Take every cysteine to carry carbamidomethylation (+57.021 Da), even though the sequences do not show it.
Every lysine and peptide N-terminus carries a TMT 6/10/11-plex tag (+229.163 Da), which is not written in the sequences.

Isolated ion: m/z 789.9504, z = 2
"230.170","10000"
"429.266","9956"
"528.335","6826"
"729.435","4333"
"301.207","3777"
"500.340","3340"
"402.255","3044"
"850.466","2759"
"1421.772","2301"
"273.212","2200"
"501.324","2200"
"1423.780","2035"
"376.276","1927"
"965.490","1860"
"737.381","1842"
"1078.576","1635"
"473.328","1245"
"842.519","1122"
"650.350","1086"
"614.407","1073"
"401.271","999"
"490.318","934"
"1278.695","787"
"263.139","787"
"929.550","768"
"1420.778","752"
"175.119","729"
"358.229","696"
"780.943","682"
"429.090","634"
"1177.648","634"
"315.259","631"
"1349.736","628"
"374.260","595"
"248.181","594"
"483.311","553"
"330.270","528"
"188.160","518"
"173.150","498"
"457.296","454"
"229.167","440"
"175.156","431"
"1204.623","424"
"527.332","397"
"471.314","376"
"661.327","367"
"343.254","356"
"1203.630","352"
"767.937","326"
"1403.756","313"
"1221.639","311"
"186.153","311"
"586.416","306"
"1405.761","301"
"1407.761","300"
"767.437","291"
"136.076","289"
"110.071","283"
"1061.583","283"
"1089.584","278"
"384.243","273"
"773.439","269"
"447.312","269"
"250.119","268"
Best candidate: ATVLDLSCNK 99%
PTMs: only the fixed ones
Elemental formula: C62[13C]8H121N15[15N]2O21S
Theoretical neutral mass: 1577.8853 Da
Mass error: +0.6 ppm
Bond coverage: 9 of 9
Neutral mass: 1577.886 Da
Residues whose order the peaks leave open: none
Labelled peaks: y1 376.276; y2 490.318; y3 650.350; y4 737.381; y5 850.466; y6 965.490; y7 1078.576; y8 1177.648; y9 1278.695; b1 301.207; b2 402.255; b3 501.324; b4 614.407; b5 729.435; b6 842.519; b7 929.550; b8 1089.584; b9 1203.630; b2-H2O 384.243; b3-H2O 483.311; a1 273.212; a2 374.260; a3 473.328; a4 586.416; a8 1061.583; precursor-H2O(2+) 780.943; cleaved tag 230.170; b9 iso1 1204.623

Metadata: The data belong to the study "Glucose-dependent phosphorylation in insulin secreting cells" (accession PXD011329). The sample was sourced from Rattus norvegicus. The sample: strain: INS-1E; material: cell lysate; medium: Krebs-Ringer bicarbonate HEPES buffer; multiplexed conditions: high glucose 16.7 mM and low glucose 2.5 mM at 5, 30 and 60 min. Proteins were cut into peptides with trypsin. Acquisition instrument: LTQ Orbitrap Elite.